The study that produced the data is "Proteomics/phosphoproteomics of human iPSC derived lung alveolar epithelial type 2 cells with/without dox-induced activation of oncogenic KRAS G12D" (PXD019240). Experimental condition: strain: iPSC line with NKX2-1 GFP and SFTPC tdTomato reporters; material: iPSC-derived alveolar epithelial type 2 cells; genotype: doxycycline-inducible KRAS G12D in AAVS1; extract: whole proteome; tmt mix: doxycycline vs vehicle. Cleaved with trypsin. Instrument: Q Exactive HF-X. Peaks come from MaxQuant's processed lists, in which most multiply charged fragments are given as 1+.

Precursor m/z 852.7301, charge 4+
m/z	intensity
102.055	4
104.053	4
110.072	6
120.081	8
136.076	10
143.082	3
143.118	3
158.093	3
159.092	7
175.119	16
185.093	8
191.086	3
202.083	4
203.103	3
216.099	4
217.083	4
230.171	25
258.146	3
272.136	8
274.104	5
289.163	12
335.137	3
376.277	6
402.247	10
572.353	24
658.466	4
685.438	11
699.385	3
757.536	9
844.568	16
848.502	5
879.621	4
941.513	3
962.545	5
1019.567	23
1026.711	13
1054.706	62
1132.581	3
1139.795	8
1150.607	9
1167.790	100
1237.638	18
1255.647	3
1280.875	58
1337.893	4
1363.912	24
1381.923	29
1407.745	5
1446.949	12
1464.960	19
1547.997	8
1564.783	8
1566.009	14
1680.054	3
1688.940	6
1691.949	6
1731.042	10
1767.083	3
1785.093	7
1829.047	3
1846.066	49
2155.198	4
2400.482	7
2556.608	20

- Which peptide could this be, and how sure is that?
  [TMT6plex]-K[TMT6plex]AVSPLLLTTTNSSEGLSMGNYIGLINR
Estimated probability: 99%
Next best: nothing close

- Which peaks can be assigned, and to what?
  1167.790 [b7], 1054.706 [b6], 1280.875 [b8], 1381.923 [b9], 230.171 [intact tag], 572.353 [y5], 1363.912 [b9-H2O], 1019.567 [y9], 1464.960 [b10-H2O], 1237.638 [y11], 175.119 [y1], 844.568 [b4], 1566.009 [b11-H2O], 1026.711 [a6], 289.163 [y2], 685.438 [y6], 136.076 [Y immonium], 402.247 [y3], 1150.607 [y10], 757.536 [b3], 185.093 [internal-SP], 1139.795 [a7], 272.136 [y2-NH3], 1785.093 [b13], 848.502 [y7], 274.104 [internal-SEG], 1407.745 [y13], 962.545 [y8], 658.466 [b2], 216.099 [internal-TN], 202.083 [internal-NS], 217.083 [internal-SE], 102.055 [E immonium], 104.053 [M immonium], 258.146 [internal-AVS], 1680.054 [b12-H2O], 335.137 [internal-GNY], 203.103 [internal-TT], 1767.083 [b13-H2O], 158.093 [y1-NH3]

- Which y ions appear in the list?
  y1, y2, y3, y5, y6, y7, y8, y9, y10, y11 and y13.

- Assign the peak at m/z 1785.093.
  It is b13 at m/z 1785.093: the first 13 residues (KAVSPLLLTTTNS), charge 1+.